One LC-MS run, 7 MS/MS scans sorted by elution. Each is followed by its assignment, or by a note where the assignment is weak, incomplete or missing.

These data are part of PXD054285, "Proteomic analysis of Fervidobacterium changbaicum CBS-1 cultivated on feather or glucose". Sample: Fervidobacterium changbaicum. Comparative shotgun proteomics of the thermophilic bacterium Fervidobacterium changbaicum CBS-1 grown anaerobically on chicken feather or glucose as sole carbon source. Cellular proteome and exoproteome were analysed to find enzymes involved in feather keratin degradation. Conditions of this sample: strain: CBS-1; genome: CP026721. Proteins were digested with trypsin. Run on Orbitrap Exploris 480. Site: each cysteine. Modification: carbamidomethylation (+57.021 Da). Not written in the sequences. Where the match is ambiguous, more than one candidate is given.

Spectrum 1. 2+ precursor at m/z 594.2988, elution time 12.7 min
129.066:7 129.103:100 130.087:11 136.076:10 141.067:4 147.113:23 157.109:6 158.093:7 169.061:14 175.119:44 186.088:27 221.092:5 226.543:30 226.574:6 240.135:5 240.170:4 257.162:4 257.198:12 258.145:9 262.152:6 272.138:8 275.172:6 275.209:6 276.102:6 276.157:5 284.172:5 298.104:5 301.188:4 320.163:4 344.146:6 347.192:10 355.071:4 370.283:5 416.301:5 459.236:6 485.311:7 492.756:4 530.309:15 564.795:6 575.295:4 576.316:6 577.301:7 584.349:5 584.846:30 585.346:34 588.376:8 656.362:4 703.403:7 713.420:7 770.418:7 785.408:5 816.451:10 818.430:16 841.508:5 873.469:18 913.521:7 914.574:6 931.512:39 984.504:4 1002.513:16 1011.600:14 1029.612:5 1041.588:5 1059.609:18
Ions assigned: y1 (147.11), y2 (275.21), y7 (816.45), y8 (873.47), y9 (1002.51), b2 (186.09), y1-H2O (129.10), y1-NH3 (130.09), y2-H2O (257.20), y4-H2O (485.31), y9-H2O (984.50), y9-H2O 2+ (492.76), b2-NH3 (169.06), b3-NH3 (298.10), a2 (158.09)
Proposed sequence: GQEGPSEEVKK, 0.99
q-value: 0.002
From protein: GLUG domain-containing protein (CBS1_07545, A0ABX5QT97)
Organism: Fervidobacterium changbaicum

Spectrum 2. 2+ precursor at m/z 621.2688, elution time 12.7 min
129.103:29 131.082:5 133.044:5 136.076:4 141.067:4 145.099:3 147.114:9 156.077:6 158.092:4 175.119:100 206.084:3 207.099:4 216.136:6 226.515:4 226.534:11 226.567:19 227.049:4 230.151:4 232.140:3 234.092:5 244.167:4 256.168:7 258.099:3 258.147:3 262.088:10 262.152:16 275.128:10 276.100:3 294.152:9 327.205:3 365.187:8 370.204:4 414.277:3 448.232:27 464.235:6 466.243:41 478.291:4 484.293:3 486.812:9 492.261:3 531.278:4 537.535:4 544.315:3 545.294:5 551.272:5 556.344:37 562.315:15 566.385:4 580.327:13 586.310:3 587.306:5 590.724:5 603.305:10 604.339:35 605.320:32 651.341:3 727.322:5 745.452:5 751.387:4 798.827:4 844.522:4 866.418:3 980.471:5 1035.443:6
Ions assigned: y2 (207.10), y4 (464.24), y5 (551.27), y7 (751.39), y8 (866.42), y9 (980.47), b2 (262.09), b9 (1035.44), a2 (234.09), imm. C(cam) (133.04)
Proposed sequence: TCNDTVSKETS, 0.85
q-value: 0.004
From protein: Peptide ABC transporter substrate-binding protein (CBS1_06675, A0ABX5QSF3)
Organism: Fervidobacterium changbaicum

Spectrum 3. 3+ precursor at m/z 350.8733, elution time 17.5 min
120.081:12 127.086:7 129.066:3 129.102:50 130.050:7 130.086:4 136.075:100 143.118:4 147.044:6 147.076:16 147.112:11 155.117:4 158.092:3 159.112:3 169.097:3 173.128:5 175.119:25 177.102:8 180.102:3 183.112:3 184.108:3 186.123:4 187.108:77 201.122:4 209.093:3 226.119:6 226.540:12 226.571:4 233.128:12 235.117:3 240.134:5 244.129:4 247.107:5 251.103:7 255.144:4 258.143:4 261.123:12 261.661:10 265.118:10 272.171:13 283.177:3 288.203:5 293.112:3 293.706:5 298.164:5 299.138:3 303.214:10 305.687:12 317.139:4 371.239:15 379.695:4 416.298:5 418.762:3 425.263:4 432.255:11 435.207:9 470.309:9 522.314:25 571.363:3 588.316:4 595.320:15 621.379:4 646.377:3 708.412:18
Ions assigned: y1 (175.12), y2 (288.20), y3 (425.26), y4 (522.31), y4 2+ (261.66), y5 (621.38), y6 (708.41), y7 2+ (418.76), y1-NH3 (158.09), a2 (187.11)
Proposed sequence: VDKSVPHLR, 0.99
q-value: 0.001
From protein: Uncharacterized protein (CBS1_10085, A0AAE5XDH5)
Organism: Fervidobacterium changbaicum

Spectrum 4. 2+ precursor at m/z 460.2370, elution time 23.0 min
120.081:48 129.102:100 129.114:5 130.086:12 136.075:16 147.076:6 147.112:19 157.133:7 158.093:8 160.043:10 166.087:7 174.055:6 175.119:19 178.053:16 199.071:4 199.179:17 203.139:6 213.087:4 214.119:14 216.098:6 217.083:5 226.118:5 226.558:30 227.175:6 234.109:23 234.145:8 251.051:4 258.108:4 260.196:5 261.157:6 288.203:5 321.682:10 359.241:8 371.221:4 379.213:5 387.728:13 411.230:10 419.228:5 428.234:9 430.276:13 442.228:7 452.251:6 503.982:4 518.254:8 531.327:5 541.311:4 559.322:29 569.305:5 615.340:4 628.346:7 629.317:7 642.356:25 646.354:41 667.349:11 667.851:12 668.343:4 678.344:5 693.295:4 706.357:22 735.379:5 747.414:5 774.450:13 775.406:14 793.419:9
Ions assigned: y1 (175.12), y2 (288.20), y3 (359.24), y4 (430.28), y5 (559.32), y6 (706.36), b3 (214.12), y1-NH3 (158.09), y5-H2O (541.31), y6-CH4SO (642.36), imm. R (129.11)
Proposed sequence: GGVM(ox)EAALR, 0.99
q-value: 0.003
From protein: 4Fe-4S dicluster domain-containing protein (CBS1_09600, A0ABX5QU33)
Organism: Fervidobacterium changbaicum

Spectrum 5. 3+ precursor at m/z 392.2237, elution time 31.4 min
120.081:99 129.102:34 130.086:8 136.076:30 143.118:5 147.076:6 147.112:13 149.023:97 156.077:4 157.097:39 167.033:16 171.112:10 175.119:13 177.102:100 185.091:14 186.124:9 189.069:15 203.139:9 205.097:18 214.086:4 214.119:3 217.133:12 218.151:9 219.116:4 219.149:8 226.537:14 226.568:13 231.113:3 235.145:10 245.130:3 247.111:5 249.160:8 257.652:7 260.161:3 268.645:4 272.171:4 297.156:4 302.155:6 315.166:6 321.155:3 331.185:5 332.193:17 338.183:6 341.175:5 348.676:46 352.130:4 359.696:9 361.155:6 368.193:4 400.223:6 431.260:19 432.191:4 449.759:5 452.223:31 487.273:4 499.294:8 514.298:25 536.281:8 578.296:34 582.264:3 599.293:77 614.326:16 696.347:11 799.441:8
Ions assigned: y1 (175.12), y2 (272.17), y4 (499.29), y5 (614.33), y7 (799.44), y7 2+ (400.22), y8 2+ (449.76), a2 (249.16), imm. Y (136.08)
Proposed sequence: IYVGKN(deam)NLPR, 0.65 / IYVGKNN(deam)LPR, 0.05

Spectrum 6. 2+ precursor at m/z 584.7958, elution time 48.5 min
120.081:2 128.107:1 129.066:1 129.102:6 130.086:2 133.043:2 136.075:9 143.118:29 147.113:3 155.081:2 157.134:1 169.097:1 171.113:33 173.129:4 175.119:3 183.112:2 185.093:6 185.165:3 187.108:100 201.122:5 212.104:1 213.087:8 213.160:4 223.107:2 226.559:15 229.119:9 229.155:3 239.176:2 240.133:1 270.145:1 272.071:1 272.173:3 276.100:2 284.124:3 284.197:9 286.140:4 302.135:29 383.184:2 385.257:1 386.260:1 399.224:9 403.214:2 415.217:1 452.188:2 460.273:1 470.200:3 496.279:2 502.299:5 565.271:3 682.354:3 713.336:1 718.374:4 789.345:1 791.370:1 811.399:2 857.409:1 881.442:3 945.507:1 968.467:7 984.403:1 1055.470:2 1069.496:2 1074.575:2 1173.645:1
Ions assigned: y4 (502.30), y6 (718.37), y7 (881.44), y8 (968.47), y9 (1069.50), b2 (201.12), y2-H2O (229.12), b2-H2O (183.11), b3-H2O (270.15), a2 (173.13), imm. Y (136.08)
Proposed sequence: VTSYTDVRID, 0.90
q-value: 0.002
From protein: SLH domain-containing protein (CBS1_07150, A0AAE5XC89)
Organism: Fervidobacterium changbaicum

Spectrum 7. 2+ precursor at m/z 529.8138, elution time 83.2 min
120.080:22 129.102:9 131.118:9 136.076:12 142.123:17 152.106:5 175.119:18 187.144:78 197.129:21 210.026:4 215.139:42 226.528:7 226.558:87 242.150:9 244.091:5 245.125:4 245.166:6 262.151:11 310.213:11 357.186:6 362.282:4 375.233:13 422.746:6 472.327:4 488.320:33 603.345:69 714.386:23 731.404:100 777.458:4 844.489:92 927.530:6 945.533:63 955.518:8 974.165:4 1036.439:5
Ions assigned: y1 (175.12), y2 (262.15), y3 (375.23), y4 (488.32), y5 (603.35), y6 (731.40), y7 (844.49), y7 2+ (422.75), y8 (945.53), b2 (215.14), y2-NH3 (245.13), y8-H2O (927.53), b2-H2O (197.13), b3-H2O (310.21), a2 (187.14), IQ internal (242.15), QD internal (244.09)
Proposed sequence: ITIQDILSR, 0.99
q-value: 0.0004
From protein: Valine--tRNA ligase (valS, A0ABX5QU96)
Organism: Fervidobacterium changbaicum